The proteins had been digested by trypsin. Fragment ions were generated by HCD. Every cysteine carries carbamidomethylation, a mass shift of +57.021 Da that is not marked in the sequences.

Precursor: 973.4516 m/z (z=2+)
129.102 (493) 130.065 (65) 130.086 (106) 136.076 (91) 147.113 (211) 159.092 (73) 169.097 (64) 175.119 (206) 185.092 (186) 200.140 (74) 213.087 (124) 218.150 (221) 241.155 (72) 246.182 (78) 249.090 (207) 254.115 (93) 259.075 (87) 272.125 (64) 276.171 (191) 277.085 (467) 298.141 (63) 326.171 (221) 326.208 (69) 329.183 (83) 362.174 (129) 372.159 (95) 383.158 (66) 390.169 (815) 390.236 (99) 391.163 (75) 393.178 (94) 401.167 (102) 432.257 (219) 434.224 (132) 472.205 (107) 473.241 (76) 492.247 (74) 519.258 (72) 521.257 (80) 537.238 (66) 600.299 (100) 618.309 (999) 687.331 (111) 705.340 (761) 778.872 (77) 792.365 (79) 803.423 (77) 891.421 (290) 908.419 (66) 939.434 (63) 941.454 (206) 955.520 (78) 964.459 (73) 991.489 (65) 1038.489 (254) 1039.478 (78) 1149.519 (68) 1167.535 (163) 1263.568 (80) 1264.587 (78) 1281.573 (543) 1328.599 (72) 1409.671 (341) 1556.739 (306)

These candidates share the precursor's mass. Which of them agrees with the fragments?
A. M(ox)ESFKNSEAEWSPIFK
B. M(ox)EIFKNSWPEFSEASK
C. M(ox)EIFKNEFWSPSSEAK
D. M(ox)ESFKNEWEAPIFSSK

Candidate C: M(ox)EIFKNEFWSPSSEAK. Matching the b and y ions to the spectrum gives 2 for A, 13 for B, 18 for C and 2 for D.

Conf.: near certain
What each peak is: 129.10 y1-H2O | 130.09 y1-NH3 | 147.11 y1 | 159.09 imm(W) | 185.09 SP internal | 200.14 y2-H2O | 213.09 b2-CH4SO | 218.15 y2 | 249.09 a2 | 254.12 SPS-H2O internal | 259.08 b2-H2O | 272.13 SPS internal | 276.17 FK internal | 277.09 b2 | 326.17 b3-CH4SO | 329.18 y3-H2O | 362.17 a3 | 372.16 b3-H2O | 390.17 b3 | 391.16 NEF internal | 401.17 PSSE internal | 434.22 y4 | 472.21 PSSEA internal | 473.24 b4-CH4SO | 519.26 FKNE internal | 521.26 y5 | 537.24 b4 | 600.30 y6-H2O | 618.31 y6 | 687.33 y7-H2O | 705.34 y7 | 778.87 y13++ | 891.42 y8 | 908.42 b7 | 941.45 p-CH4SO++ | 991.49 b8-CH4SO | 1038.49 y9 | 1149.52 y10-H2O | 1167.54 y10 | 1263.57 y11-H2O | 1281.57 y11 | 1328.60 b10 | 1409.67 y12 | 1556.74 y13